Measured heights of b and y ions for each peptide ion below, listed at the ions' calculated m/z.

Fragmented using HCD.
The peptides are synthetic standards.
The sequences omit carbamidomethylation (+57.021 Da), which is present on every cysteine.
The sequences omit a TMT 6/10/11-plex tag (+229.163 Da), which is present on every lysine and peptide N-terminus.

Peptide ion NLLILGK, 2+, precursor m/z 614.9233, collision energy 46
344.213 [1.00] b1
376.276 [0.15] y1
433.297 [0.32] y2
457.297 [0.71] b2
546.381 [0.24] y3
570.381 [0.51] b3
659.465 [0.10] y4
683.465 [0.13] b4
772.549 [0.04] y5
796.549 [0.02] b5
885.633 [0.01] y6

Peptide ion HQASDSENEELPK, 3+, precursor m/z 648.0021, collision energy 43
237.168 [0.14] y2^2
248.147 [0.12] b2^2
283.666 [0.08] b3^2
327.182 [0.05] b4^2
367.229 [0.25] b1
376.276 [0.32] y1
384.696 [0.18] b5^2
428.212 [0.09] b6^2
473.328 [1.00] y2
492.733 [0.06] b7^2
495.288 [0.19] b2
549.754 [0.05] b8^2
566.325 [0.13] b3
586.413 [0.06] y3
614.276 [0.03] b9^2
653.357 [0.06] b4
715.455 [0.03] y4
768.384 [0.15] b5
855.416 [0.04] b6
984.458 [0.05] b7
1098.501 [0.02] b8

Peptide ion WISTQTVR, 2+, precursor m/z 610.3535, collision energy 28
175.119 [1.00] y1
274.187 [0.11] y2
375.235 [0.04] y3
416.250 [0.61] b1
529.334 [0.37] b2
604.341 [0.08] y5
616.366 [0.20] b3
691.373 [0.38] y6
717.413 [0.14] b4
804.457 [0.64] y7
845.472 [0.20] b5
946.520 [0.26] b6
1045.588 [0.18] b7

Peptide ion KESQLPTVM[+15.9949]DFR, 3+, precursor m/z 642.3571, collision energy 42
175.119 [0.28] y1
294.218 [0.02] b1^2
322.187 [1.00] y2
358.739 [0.13] b2^2
402.255 [0.18] b3^2
437.214 [0.03] y3
466.284 [0.48] b4^2
522.826 [0.18] b5^2
571.353 [0.02] b6^2
587.428 [0.04] b1
621.877 [0.08] b7^2
716.471 [0.03] b2
803.503 [0.05] b3
931.561 [0.10] b4
1044.645 [0.03] b5

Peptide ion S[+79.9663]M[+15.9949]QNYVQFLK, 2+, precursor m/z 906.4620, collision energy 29
376.276 [1.00] y1
397.169 [0.39] b1
489.360 [0.40] y2
636.428 [0.47] y3
672.263 [0.08] b3
764.487 [0.48] y4
786.305 [0.08] b4
863.555 [0.30] y5
949.369 [0.08] b5
1026.619 [0.19] y6
1048.437 [0.12] b6
1140.661 [0.17] y7
1176.496 [0.07] b7
1268.720 [0.14] y8
1323.564 [0.03] b8
1415.755 [0.08] y9
1436.648 [0.07] b9

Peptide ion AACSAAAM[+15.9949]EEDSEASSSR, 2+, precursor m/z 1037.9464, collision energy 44
175.119 [0.39] y1
262.151 [0.14] y2
301.207 [0.80] b1
349.183 [0.10] y3
372.244 [0.53] b2
436.215 [0.13] y4
507.252 [0.46] y5
532.275 [0.38] b3
619.307 [0.45] b4
636.295 [0.12] y6
690.344 [0.62] b5
723.327 [1.00] y7
761.381 [0.57] b6
832.418 [0.41] b7
838.354 [0.16] y8
967.396 [0.14] y9
1096.439 [0.12] y10
1639.678 [0.04] b14

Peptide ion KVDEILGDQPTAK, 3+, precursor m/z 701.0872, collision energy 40
294.218 [0.06] b1^2
323.210 [0.08] y4^2
343.752 [0.04] b2^2
376.276 [0.38] y1
401.265 [0.92] b3^2
447.313 [0.37] y2
465.787 [1.00] b4^2
522.329 [0.43] b5^2
548.361 [0.36] y3
578.871 [0.18] b6^2
587.428 [0.11] b1
607.381 [0.08] b7^2
645.413 [0.81] y4
664.895 [0.50] b8^2
686.497 [0.04] b2
728.924 [0.08] b9^2
773.472 [0.10] y5
801.523 [0.22] b3
888.499 [0.05] y6
930.566 [0.25] b4
945.520 [0.12] y7
1043.650 [0.11] b5
1058.604 [0.05] y8
1156.734 [0.05] b6
1171.688 [0.06] y9
1213.756 [0.02] b7
1300.731 [0.02] y10
1328.783 [0.12] b8
1456.841 [0.02] b9

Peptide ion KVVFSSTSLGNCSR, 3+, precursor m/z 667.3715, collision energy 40
175.119 [0.90] y1
262.151 [0.13] y2
294.218 [0.75] b1^2
343.752 [0.79] b2^2
393.286 [1.00] b3^2
422.182 [0.05] y3
466.820 [0.35] b4^2
510.336 [0.38] b5^2
536.225 [0.05] y4
553.852 [0.26] b6^2
587.428 [0.27] b1
593.246 [0.51] y5
604.376 [0.27] b7^2
647.892 [0.34] b8^2
686.497 [0.13] b2
706.330 [0.25] y6
732.945 [0.09] b10^2
785.565 [0.12] b3
793.362 [0.45] y7
894.410 [0.27] y8
913.498 [0.10] b13^2
981.442 [0.31] y9
1068.474 [0.51] y10
1215.542 [0.52] y11
1314.611 [0.31] y12
1413.679 [0.17] y13

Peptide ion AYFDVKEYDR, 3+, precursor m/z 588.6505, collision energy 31
175.119 [0.42] y1
301.207 [0.05] b1
453.209 [0.12] y3
464.271 [0.04] b2
519.793 [1.00] y6^2
577.306 [0.04] y7^2
582.252 [0.01] y4
591.850 [0.19] b6^2
611.339 [0.03] b3
650.840 [0.04] y8^2
656.371 [0.32] b7^2
726.366 [0.49] b4
732.372 [0.10] y9^2
737.903 [0.07] b8^2
795.416 [0.91] b9^2
825.434 [0.01] b5

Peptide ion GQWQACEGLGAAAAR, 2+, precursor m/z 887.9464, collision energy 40
175.119 [0.82] y1
246.156 [0.11] y2
287.192 [0.62] b1
317.193 [0.12] y3
388.230 [0.10] y4
415.250 [1.00] b2
459.267 [0.10] y5
516.289 [0.20] y6
601.330 [0.43] b3
629.373 [0.08] y7
686.394 [0.65] y8
729.388 [0.68] b4
800.425 [0.46] b5
815.437 [0.14] y9
960.456 [0.22] b6
975.468 [0.22] y10
1046.505 [0.38] y11
1089.499 [0.18] b7
1146.520 [0.38] b8
1174.563 [0.24] y12
1259.604 [0.06] b9
1316.625 [0.10] b10
1360.643 [0.18] y13
1387.663 [0.05] b11
1458.700 [0.03] b12
1488.701 [0.04] y14
1529.737 [0.02] b13